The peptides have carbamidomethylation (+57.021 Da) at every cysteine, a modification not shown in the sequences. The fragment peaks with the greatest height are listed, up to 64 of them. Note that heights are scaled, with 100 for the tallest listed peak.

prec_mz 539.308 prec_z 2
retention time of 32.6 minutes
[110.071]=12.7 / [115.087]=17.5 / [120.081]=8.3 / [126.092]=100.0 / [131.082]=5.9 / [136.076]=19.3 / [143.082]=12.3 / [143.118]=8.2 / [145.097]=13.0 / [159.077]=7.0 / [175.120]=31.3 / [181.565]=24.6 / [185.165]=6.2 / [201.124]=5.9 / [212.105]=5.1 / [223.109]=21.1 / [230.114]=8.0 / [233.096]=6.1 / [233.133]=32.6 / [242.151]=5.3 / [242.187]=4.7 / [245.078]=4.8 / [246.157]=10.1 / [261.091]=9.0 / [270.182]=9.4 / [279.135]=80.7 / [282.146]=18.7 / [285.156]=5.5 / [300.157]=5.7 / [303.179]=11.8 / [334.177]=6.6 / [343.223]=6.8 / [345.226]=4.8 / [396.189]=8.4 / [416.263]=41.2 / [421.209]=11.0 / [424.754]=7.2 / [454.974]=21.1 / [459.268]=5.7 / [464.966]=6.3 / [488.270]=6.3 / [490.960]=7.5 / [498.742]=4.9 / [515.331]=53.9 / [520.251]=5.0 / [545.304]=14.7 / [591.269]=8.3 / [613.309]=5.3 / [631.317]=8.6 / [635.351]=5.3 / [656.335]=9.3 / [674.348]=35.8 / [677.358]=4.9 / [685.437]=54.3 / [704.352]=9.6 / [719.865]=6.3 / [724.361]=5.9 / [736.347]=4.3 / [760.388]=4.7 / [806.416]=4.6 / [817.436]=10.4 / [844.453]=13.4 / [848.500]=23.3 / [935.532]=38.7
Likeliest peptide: AASYK(+42.01)VLQR
Conf.: 0.99
Alternatives: nothing close
PTMs: acetylation on K5; Formula: C48H80N14O14; Matched intensity: 49%; Bonds covered: 7 of 8; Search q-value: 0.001; Observed mass: 1076.601 Da
Peak annotations:
[110.071]=12.7 "unknown" / [115.087]=17.5 "a2" / [120.081]=8.3 "unknown" / [126.092]=100.0 "imm. K(ac)-NH3" / [131.082]=5.9 "unknown" / [136.076]=19.3 "imm. Y" / [143.082]=12.3 "b2" / [143.118]=8.2 "imm. K(ac)" / [145.097]=13.0 "unknown" / [159.077]=7.0 "unknown" / [175.120]=31.3 "y1" / [181.565]=24.6 "unknown" / [185.165]=6.2 "unknown" / [201.124]=5.9 "unknown" / [212.105]=5.1 "b3-H2O" / [223.109]=21.1 "unknown" / [230.114]=8.0 "b3" / [233.096]=6.1 "unknown" / [233.133]=32.6 "unknown" / [242.151]=5.3 "unknown" / [242.187]=4.7 "unknown" / [245.078]=4.8 "unknown" / [246.157]=10.1 "unknown" / [261.091]=9.0 "unknown" / [270.182]=9.4 "unknown" / [279.135]=80.7 "unknown" / [282.146]=18.7 "b5++" / [285.156]=5.5 "unknown" / [300.157]=5.7 "unknown" / [303.179]=11.8 "y2" / [334.177]=6.6 "unknown" / [343.223]=6.8 "y5++" / [345.226]=4.8 "unknown" / [396.189]=8.4 "unknown" / [416.263]=41.2 "y3" / [421.209]=11.0 "internal SYK(+42.01)" / [424.754]=7.2 "y6++" / [454.974]=21.1 "unknown" / [459.268]=5.7 "y7-H2O++" / [464.966]=6.3 "unknown" / [488.270]=6.3 "unknown" / [490.960]=7.5 "unknown" / [498.742]=4.9 "unknown" / [515.331]=53.9 "y4" / [520.251]=5.0 "unknown" / [545.304]=14.7 "unknown" / [591.269]=8.3 "unknown" / [613.309]=5.3 "unknown" / [631.317]=8.6 "unknown" / [635.351]=5.3 "unknown" / [656.335]=9.3 "unknown" / [674.348]=35.8 "unknown" / [677.358]=4.9 "unknown" / [685.437]=54.3 "y5" / [704.352]=9.6 "unknown" / [719.865]=6.3 "unknown" / [724.361]=5.9 "unknown" / [736.347]=4.3 "unknown" / [760.388]=4.7 "unknown" / [806.416]=4.6 "unknown" / [817.436]=10.4 "unknown" / [844.453]=13.4 "unknown" / [848.500]=23.3 "y6" / [935.532]=38.7 "y7"

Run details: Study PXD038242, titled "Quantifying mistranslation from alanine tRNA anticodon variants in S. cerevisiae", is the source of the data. The specimen is from Saccharomyces cerevisiae. Sample conditions: material: cells; medium: medium lacking leucine and uracil. Proteins were digested with trypsin. Acquired on Orbitrap Eclipse with HCD.